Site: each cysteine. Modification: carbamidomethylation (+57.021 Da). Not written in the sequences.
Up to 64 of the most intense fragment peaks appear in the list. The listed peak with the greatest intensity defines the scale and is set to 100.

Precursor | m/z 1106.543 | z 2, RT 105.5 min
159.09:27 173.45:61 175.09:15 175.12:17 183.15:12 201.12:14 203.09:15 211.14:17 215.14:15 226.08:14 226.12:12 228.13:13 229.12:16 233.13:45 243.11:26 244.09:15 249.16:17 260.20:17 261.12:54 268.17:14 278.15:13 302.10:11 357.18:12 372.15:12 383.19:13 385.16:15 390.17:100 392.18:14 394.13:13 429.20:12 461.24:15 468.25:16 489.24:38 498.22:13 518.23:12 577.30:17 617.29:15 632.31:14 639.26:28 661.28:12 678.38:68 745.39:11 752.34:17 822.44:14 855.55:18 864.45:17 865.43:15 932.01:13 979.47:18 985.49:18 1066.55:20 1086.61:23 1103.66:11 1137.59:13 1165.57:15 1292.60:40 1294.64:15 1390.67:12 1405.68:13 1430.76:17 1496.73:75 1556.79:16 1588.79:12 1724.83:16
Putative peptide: AGVPYEVPAYSVNIICGSGMK
Chance of being right: 0.99
PTMs: only the fixed ones
Elemental formula: C98H154N24O30S2
Calculated monoisotopic mass: 2211.0704 Da
Intensity explained: 36%
Backbone bonds with an ion: 10 of 20
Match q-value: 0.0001
Species: Fusobacterium nucleatum
Neutral mass: 2211.071 Da
Stretches of unproven order: A1-V3, P4-Y5, P8-Y10, S11-V12, C16-G19, M20-K21
Fragment annotation: {"b3+": 228.13, "y2-NH3+": 261.12, "VPA internal": 268.17, "y2+": 278.15, "PYE internal": 390.17, "YEV internal": 392.18, "VPYE internal": 489.24, "b6+": 617.29, "PAYSVN internal": 632.31, "y6+": 639.26, "y7+": 752.34, "y8+": 865.43, "y9+": 979.47, "y11+": 1165.57, "y14+": 1496.73, "b15-NH3+": 1556.79, "y16+": 1724.83}
Probably mixed in: NQEDGIYVDITTGEPLFSSK, 2+, precursor 1107.04. Ions: b2+ 243.11, b3+ 372.15, y4+ 468.25, y6+ 678.38, y8+ 864.45, y10+ 1066.55

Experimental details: Organism(s): Fusobacterium nucleatum subsp. nucleatum ATCC 23726. The sample: strain: ATCC 23726; material: cells; genome: NZ_CP028109.1. Digestion of the proteins employed trypsin. Spectra were acquired by HCD fragmentation; the instrument was Orbitrap Fusion.